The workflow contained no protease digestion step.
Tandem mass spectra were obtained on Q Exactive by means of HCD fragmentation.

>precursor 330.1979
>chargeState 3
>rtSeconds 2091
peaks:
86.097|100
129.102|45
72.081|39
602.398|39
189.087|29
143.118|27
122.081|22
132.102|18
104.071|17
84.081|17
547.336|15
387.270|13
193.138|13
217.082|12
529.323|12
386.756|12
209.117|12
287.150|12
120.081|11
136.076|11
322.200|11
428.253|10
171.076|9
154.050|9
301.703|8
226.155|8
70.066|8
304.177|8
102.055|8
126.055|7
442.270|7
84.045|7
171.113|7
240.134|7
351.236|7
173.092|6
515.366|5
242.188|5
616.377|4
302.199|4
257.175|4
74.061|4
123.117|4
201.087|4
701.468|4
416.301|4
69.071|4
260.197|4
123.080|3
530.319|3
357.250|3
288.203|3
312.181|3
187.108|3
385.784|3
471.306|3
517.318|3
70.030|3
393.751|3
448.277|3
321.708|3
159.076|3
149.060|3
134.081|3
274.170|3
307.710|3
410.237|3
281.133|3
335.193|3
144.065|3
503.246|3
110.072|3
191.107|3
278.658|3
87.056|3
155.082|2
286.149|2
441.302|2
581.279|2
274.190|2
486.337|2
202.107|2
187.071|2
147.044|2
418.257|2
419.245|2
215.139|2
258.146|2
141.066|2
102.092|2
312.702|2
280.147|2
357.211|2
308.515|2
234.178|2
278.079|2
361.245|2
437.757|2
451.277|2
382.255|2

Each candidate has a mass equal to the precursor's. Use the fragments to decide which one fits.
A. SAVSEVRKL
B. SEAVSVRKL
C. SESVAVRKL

B fits best.

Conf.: 0.99
Peak annotations: 72.081 -> imm V, 84.045 -> imm E-H2O, 84.081 -> imm K-NH3, 86.097 -> imm L/I, 102.055 -> imm E, 132.102 -> y1, 189.087 -> a2, 217.082 -> b2, 240.134 -> internal AVS-H2O, 242.188 -> y2-H2O, 258.146 -> internal AVS, 260.197 -> y2, 301.703 -> y5++, 351.236 -> y6++, 357.211 -> internal AVSV, 386.756 -> y7++, 416.301 -> y3, 442.270 -> y8-H2O++, 451.277 -> y8++, 471.306 -> internal SVRK, 515.366 -> y4, 602.398 -> y5, 701.468 -> y6